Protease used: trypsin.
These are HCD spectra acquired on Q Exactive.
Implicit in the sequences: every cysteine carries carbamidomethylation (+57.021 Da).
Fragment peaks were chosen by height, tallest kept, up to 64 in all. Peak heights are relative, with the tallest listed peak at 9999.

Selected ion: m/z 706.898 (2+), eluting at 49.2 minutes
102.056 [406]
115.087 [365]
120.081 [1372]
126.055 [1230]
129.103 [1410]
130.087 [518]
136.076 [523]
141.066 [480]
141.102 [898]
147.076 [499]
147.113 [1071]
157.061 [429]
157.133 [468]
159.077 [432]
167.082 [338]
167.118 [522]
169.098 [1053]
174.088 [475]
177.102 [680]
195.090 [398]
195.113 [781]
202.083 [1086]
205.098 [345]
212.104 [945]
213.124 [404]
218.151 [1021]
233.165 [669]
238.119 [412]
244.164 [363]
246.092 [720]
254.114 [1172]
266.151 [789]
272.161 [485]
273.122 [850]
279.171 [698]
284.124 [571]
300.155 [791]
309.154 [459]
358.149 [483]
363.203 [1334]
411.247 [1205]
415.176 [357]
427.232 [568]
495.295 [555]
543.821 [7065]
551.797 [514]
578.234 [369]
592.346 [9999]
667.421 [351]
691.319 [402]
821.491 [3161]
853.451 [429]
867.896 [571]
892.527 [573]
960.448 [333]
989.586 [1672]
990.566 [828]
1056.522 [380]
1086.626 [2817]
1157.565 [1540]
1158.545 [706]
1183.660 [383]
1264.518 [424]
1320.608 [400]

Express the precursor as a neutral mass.
The m/z less the proton mass (1.00728), all multiplied by 2, is 1411.781 Da.

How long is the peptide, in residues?
Length: 16 residues.

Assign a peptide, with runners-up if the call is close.
- ASAPPPAPGPPAAIAK - 99%

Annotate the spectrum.
y13^2 = 592.35; y12^2 = 543.82; y9 = 821.49; y12 = 1086.63; y11 = 989.59; y1-18 = 129.10; internal-APPP = 363.20; y9^2 = 411.25; y1 = 147.11; internal-AP = 169.10; y2 = 218.15; b3-18 = 212.10; internal-AP-28 = 141.10; internal-APP = 266.15; internal-PP = 195.11; y10 = 892.53; y11^2 = 495.30; internal-PP-28 = 167.12; y1-17 = 130.09; b2-18 = 141.07; b4-18 = 309.15; b2 = 159.08; y7 = 667.42